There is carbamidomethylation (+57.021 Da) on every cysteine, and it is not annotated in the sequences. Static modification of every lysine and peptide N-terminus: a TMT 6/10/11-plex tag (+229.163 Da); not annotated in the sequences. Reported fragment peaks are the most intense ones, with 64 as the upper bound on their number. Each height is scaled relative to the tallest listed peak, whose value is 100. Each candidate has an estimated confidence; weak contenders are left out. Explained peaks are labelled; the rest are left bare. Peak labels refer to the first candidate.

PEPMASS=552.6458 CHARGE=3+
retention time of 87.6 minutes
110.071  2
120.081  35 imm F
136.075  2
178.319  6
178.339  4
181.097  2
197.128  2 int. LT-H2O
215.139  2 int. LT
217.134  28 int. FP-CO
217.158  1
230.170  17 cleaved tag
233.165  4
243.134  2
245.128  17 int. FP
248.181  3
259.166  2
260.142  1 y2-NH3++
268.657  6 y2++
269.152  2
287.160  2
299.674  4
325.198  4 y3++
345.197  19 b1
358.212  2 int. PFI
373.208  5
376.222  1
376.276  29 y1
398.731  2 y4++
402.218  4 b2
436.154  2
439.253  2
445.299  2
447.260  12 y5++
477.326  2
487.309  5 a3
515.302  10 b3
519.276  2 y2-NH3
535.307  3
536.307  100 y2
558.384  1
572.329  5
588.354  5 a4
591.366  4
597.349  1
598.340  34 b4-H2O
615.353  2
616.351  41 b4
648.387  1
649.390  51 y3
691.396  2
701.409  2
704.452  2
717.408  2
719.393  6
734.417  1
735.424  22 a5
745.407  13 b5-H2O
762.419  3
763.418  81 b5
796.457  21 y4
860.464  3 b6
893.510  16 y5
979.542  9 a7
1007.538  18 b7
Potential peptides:
1. N(+0.98)GLTFPFICK (99%)
PTMs: deamidation on N1
Chemical formula: C72[13C]8H124N14[15N]2O19S
Calculated monoisotopic mass: 1654.9158 Da
Precursor error: -0.2 ppm
Bond coverage: 9 of 9
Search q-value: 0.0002
Source protein: Inositol-tetrakisphosphate 1-kinase (ITPK1, Q13572)
Protein's organism: Homo sapiens
Stretches of unproven order: none

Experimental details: Source organism: Homo sapiens. Peptides were produced with trypsin as the protease. Fragmentation was carried out by HCD, with Orbitrap Fusion Lumos as the instrument.